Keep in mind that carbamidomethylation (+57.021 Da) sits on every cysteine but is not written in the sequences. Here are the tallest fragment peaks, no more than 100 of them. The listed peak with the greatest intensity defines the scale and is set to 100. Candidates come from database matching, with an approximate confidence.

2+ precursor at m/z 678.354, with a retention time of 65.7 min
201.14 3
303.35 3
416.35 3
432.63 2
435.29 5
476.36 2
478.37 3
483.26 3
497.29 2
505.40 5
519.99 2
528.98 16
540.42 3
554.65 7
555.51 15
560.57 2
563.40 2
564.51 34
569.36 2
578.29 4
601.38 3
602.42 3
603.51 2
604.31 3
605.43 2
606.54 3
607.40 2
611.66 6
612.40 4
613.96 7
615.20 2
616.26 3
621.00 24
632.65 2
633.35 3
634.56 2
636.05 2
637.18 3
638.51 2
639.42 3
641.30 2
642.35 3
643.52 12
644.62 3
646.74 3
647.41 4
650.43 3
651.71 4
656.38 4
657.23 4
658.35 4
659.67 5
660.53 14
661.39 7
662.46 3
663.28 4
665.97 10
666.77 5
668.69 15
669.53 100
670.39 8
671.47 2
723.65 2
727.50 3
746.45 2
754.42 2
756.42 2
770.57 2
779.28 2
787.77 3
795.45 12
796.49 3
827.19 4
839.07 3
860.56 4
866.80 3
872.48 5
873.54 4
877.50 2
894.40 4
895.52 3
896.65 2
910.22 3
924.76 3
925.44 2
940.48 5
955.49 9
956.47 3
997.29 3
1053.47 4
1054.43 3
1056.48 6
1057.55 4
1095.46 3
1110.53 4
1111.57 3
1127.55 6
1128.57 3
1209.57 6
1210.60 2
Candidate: DIATCHEILGVK (prob. 0.99)
Modified residues: only the fixed ones
Calculated mass: 1354.6915 Da
Explained intensity: 45%
Observed mass: 1354.693 Da
Residues the ladder does not order: E7-I8, G10-V11
Annotation:
201.14 a2
416.35 y4
528.98 y9 2+
564.51 y10 2+
621.00 y11 2+
658.35 y6
669.53 precursor-H2O 2+
795.45 y7
796.49 y7 isotope
940.48 b8
955.49 y8
956.47 y8 isotope
1053.47 b9
1054.43 b9 isotope
1056.48 y9
1057.55 y9 isotope
1127.55 y10
1128.57 y10 isotope
1209.57 b11
1210.60 b11 isotope

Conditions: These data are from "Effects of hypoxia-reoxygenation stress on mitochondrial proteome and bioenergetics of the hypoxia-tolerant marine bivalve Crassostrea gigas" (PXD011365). The biological material was derived from Magallana gigas. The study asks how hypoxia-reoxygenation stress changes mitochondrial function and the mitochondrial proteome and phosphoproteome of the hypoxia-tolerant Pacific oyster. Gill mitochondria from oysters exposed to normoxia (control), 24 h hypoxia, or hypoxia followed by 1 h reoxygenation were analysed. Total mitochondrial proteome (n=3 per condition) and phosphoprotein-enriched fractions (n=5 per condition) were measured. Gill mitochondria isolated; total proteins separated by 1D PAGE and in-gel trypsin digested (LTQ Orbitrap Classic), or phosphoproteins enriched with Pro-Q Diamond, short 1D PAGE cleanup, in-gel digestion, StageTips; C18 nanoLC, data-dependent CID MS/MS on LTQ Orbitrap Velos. Experimental condition: material: gill mitochondria; extract: phosphoprotein-enriched mitochondrial proteins. The digestion used trypsin. Fragmentation technique: CID. Low-resolution MS/MS; allow 0.5 m/z on fragment masses.